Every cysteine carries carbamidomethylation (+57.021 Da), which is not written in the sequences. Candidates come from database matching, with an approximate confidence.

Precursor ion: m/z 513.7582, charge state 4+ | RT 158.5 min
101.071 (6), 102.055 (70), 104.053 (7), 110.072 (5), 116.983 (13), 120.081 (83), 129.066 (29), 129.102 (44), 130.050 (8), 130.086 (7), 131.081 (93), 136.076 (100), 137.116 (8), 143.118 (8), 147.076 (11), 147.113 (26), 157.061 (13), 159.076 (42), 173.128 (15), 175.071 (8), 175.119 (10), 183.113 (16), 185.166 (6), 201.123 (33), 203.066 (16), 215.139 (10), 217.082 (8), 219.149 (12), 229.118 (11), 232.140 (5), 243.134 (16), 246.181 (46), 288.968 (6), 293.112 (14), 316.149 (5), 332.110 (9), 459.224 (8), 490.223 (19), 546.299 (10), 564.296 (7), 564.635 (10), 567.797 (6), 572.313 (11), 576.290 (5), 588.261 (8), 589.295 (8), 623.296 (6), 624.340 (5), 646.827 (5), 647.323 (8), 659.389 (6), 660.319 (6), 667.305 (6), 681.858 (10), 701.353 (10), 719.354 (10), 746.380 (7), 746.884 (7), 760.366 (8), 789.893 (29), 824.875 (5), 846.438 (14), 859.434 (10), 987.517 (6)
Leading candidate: SASDLSEDLFKVHDFDVK
Conf.: 0.99
Molecular formula: C91H138N22O32
Precursor error: +9.2 ppm
Protein match: RNA polymerase-associated protein RTF1 homolog (RTF1, Q92541)
Precursor neutral mass: 2051.004 Da
What each peak is: 102.06 immonium E, 110.07 immonium H, 120.08 immonium F, 129.10 y_1-18, 130.09 y_1-17, 131.08 a_2, 147.11 y_1, 159.08 b_2, 246.18 y_2, 316.15 SDL internal, 332.11 SED internal, 564.64 y_14^3, 567.80 y_9^2, 623.30 y_5, 624.34 y_10^2, 646.83 b_12^2, 647.32 b_12^2 iso1, 681.86 y_11^2, 746.38 y_12^2, 746.88 y_12^2 iso1, 760.37 y_6, 789.89 y_13^2, 846.44 y_14^2, 859.43 y_7, 987.52 y_8

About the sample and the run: Sampled organism(s): Homo sapiens. Experimental condition: material: breast tumour tissue (FFPE) spiked with super-SILAC mix. Enzymatic digestion was performed using trypsin. The peptide ions were fragmented by HCD.